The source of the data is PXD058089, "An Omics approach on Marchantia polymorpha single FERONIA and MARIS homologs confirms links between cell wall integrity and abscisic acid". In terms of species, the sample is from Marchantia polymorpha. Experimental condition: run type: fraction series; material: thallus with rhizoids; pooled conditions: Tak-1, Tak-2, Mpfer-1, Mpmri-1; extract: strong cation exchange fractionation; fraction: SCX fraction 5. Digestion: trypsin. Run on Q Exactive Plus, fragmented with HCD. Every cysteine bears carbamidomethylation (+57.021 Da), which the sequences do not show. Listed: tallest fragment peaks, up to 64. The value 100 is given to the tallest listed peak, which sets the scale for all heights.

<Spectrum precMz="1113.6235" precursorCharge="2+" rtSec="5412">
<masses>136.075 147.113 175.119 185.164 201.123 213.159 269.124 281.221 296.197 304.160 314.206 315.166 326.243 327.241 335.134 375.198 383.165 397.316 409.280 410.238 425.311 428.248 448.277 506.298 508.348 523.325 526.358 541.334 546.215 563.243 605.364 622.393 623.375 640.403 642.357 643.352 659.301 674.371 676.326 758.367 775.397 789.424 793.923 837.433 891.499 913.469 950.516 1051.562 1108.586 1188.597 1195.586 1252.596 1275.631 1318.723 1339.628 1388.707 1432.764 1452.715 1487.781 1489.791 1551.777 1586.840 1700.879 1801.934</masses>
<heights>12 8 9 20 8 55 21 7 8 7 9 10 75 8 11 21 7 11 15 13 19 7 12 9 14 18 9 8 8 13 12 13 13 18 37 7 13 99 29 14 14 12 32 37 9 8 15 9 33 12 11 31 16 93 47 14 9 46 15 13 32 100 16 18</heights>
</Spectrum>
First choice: VLLVTNPGNPLGTLYPESTLK [0.99]
Formula: C102H168N24O31; Calculated monoisotopic mass: 2225.2307 Da; Bonds covered: 15 of 20; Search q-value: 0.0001; Precursor neutral mass: 2225.232 Da; Order taken from the database: V1-L2, P10-L11, P16-E17, S18-L20
Interpreted peaks:
Y immonium	136.075
y1	147.113
a2	185.164
int VT	201.123
b2	213.159
int NPG	269.124
int LVT-H2O	296.197
int LVT	314.206
int VTN	315.166
b3	326.243
int NPGN	383.165
a4	397.316
b4	425.311
int LVTN	428.248
y4	448.277
b5-H2O	508.348
b5	526.358
b6-H2O	622.393
b6-NH3	623.375
b6	640.403
y6	674.371
y15^2+	793.923
y7	837.433
b9-NH3	891.499
y8	950.516
y9	1051.562
y10	1108.586
y12	1318.723
y13	1432.764
y14	1489.791
y15	1586.840
y16	1700.879
y17	1801.934